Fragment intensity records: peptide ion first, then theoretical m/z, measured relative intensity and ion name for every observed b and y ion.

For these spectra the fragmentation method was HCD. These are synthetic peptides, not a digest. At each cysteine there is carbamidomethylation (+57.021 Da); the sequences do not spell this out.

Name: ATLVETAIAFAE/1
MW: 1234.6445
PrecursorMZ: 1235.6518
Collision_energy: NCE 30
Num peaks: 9
173.092 6 b2
286.176 20 b3
385.245 23 b4
514.287 36 b5
615.335 42 b6
686.372 100 b7
799.456 62 b8
870.493 59 b9
1017.562 12 b10

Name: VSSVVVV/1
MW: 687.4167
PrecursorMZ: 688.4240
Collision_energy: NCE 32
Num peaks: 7
187.108 18 b2
217.155 8 y2
274.140 32 b3
316.223 3 y3
373.208 100 b4
472.277 53 b5
571.345 8 b6

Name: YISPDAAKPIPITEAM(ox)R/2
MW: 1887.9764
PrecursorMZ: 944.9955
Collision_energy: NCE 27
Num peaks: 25
175.119 4 y1
277.155 7 b2
364.187 5 b3
393.191 4 y3
576.266 3 b5
586.329 7 y10++
623.282 4 y5
647.304 9 b6
657.366 12 y12++
714.879 1 y13++
718.341 23 b7
763.406 60 y14++
806.922 55 y15++
833.419 25 y7
846.436 13 b8
863.464 5 y16++
1043.555 100 y9
1056.572 10 b10
1171.650 20 y10
1242.688 11 y11
1266.709 1 b12
1313.725 4 y12
1496.800 2 b14
1525.804 6 y14
1612.836 3 y15

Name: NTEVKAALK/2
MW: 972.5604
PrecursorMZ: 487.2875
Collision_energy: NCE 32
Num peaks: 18
147.113 75 y1
216.098 76 b2
260.197 25 y2
315.221 5 y6++
331.234 16 y3
345.140 17 b3
379.742 10 y7++
402.271 38 y4
430.266 76 y8++
444.209 10 b4
530.366 43 y5
572.304 3 b5
629.434 71 y6
643.341 5 b6
714.378 17 b7
758.477 100 y7
827.462 10 b8
859.525 16 y8

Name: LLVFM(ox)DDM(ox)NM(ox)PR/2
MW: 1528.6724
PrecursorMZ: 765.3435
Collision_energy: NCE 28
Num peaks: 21
175.119 2 y1
227.175 100 b2
272.172 35 y2
326.244 31 b3
419.207 8 y3
473.312 5 b4
529.191 20 y8++
533.250 8 y4
602.725 61 y9++
620.348 2 b5
652.259 31 y10++
680.285 9 y5
708.801 7 y11++
735.375 2 b6
795.312 14 y6
850.401 1 b7
910.339 43 y7
1057.375 36 y8
1204.443 49 y9
1258.515 3 b10
1303.512 18 y10

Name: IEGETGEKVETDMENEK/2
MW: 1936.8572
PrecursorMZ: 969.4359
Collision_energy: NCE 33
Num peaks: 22
147.113 56 y1
243.134 89 b2
276.155 56 y2
300.155 22 b3
390.198 78 y3
429.198 22 b4
530.246 22 b5
650.281 78 y5
755.341 33 y13++
765.308 22 y6
844.405 22 b8
848.373 100 y15++
866.356 56 y7
912.894 67 y16++
943.473 44 b9
995.399 89 y8
1072.516 33 b10
1094.467 67 y9
1222.562 67 y10
1288.590 56 b12
1408.626 56 y12
1509.674 44 y13

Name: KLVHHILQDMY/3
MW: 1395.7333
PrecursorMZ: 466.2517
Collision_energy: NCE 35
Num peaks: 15
182.081 100 y1
242.186 3 b2
308.190 7 b5++
313.122 3 y2
341.255 4 b3
364.732 15 b6++
421.274 19 b7++
478.314 8 b4
485.303 13 b8++
542.817 61 b9++
608.337 4 b10++
615.373 8 b5
728.457 9 b6
841.541 5 b7
1084.626 4 b9